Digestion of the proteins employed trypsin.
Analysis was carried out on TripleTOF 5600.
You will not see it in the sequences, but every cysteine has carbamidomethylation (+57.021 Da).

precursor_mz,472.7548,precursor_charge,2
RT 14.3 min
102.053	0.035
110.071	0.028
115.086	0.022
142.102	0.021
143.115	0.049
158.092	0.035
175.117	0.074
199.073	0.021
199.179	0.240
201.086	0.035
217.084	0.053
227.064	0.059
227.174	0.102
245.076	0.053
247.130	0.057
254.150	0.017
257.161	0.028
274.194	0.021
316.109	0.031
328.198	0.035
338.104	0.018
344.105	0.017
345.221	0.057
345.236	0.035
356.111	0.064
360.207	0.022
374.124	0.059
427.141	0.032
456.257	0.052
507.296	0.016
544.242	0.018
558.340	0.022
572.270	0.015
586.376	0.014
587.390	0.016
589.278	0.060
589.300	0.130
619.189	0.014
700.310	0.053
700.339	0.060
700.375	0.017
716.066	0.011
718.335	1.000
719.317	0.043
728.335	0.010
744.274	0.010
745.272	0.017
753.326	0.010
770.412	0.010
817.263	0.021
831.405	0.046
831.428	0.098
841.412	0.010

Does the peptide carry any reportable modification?
None to report.

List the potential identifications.
- LIEDEAVR	0.99

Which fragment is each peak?
y1-NH3 158.092, y1 175.117, a2 199.179, int. EA 201.086, int. ED-H2O 227.064, b2 227.174, int. ED 245.076, y2-NH3 257.161, y3-NH3 328.198, y3 345.221, y4-H2O 456.257, y5-NH3 572.270, y5 589.300, y6-H2O 700.339, y6 718.335, y7 831.428

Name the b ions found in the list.
b2.